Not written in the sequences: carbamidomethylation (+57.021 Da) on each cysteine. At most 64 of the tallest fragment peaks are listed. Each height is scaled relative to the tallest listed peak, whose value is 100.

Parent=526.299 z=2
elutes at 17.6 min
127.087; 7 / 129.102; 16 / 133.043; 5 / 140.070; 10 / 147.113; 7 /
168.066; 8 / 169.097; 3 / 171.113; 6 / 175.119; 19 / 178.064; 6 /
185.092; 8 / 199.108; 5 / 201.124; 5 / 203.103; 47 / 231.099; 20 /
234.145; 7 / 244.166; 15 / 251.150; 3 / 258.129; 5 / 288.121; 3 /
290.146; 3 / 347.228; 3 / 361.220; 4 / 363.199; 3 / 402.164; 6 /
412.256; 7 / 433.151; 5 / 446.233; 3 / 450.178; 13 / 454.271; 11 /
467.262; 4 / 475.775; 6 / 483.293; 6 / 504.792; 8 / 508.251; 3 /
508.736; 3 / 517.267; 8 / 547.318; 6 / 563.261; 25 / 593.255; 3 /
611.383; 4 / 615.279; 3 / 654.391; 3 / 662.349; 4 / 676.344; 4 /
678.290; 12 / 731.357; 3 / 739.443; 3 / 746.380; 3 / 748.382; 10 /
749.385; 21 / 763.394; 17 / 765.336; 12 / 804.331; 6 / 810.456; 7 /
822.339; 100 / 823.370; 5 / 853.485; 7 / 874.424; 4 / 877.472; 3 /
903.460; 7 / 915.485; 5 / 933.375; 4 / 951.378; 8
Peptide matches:
- TPAQK(+43.01)APAPK, uncertain, 40%
Neutral mass: 1050.583 Da
Interpreted peaks:
- y1, 147.11
- y2, 244.17
- y4, 412.26
- y5, 483.29
- y6, 654.39
- y8, 853.49
- y9(2+), 475.78
- b2, 199.11
- y1-H2O, 129.10
- y9-NH3(2+), 467.26
- a2, 171.11

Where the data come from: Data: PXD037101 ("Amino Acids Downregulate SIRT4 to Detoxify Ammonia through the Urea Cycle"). Derived from Mus musculus. The study asks how amino acids regulate ammonia removal and shows that SIRT4 removes lysine carbamylation from ornithine transcarbamylase (OTC K307) to inactivate it. These two runs are carbamyl-lysine-enriched peptide analyses of mouse liver, used to screen for carbamylated proteins. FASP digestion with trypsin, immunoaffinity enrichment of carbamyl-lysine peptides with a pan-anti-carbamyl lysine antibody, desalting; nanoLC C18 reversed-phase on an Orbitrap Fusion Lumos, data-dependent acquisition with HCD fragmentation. Recorded for this sample: material: liver; extract: carbamyl-lysine peptide immunoenrichment. The proteins were cleaved with trypsin. MS2 spectra: HCD, acquired on Orbitrap Fusion Lumos.